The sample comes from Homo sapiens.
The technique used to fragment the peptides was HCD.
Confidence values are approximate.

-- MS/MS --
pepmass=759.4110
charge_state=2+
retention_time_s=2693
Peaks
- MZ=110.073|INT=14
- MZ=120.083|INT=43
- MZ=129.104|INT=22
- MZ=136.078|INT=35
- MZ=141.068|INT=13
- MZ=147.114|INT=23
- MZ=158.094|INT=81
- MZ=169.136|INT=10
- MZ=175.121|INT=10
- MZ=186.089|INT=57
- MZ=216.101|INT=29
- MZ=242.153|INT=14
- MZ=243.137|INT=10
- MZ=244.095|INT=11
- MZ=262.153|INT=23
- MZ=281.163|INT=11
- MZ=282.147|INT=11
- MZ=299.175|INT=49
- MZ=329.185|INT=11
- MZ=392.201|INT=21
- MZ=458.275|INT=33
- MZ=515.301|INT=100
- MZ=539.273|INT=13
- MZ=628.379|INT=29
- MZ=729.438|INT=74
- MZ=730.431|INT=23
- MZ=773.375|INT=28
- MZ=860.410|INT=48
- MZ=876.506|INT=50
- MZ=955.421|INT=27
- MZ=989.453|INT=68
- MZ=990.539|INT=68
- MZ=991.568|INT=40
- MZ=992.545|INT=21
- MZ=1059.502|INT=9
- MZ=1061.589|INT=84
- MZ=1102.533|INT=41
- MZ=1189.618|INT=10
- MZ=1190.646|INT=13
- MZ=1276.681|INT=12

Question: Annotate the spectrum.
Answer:
175.121,y1
262.153,y2
458.275,y4
515.301,y5
628.379,y6
729.438,y7
876.506,y8
990.539,y9
1061.589,y10
1276.681,y12
242.153,b3
329.185,b4
158.094,y1-NH3
186.089,internal AN
216.101,internal SQ
120.083,imm. F

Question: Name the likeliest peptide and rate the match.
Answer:
1. AGLSQANFTLGPVSR: 99%